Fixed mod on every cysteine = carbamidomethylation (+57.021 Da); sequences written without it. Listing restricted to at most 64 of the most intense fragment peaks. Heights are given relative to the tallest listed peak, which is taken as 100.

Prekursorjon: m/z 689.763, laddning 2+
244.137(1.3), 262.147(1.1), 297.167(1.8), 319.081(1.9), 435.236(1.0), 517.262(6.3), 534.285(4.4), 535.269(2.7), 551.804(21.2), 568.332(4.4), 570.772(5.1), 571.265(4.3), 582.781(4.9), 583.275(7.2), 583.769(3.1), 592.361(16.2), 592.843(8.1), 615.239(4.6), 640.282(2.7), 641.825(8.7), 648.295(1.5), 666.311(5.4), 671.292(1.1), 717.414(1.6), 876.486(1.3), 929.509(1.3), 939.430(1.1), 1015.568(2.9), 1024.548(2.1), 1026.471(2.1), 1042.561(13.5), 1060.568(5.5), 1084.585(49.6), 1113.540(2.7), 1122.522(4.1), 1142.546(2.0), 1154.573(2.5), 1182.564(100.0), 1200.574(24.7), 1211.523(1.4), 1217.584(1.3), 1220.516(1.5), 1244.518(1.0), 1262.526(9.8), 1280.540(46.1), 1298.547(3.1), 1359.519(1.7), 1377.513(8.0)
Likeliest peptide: S[+79.9663]ARHT[+79.9663]PARS[+79.9663]R (probable)
Modified residues: phosphorylation on S1, phosphorylation on T5 and phosphorylation on S9
Chemical formula: C45H82N21O23P3
Calculated monoisotopic mass: 1377.5105 Da
Backbone bonds with an ion: 2 of 9
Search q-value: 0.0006
Species: Homo sapiens
Identified fragments:
| m/z | ion |
|---|---|
| 244.137 | y2-H3PO4 |
| 297.167 | b3-H3PO4 |
| 568.332 | y5-H3PO4 |
| 615.239 | b5-H3PO4 |
| 648.295 | y5-H2O |
| 666.311 | y5 |
| 939.430 | b8-H3PO4 |
| 1113.540 | y9-H3PO4 |
| 1211.523 | y9 |

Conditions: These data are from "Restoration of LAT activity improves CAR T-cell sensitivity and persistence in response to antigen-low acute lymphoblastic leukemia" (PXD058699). Organism: Homo sapiens. Peptides were generated by digestion with trypsin. The data come from Q Exactive HF-X. Processing: isotope clusters collapsed and converted to charge 1; other peaks left as measured.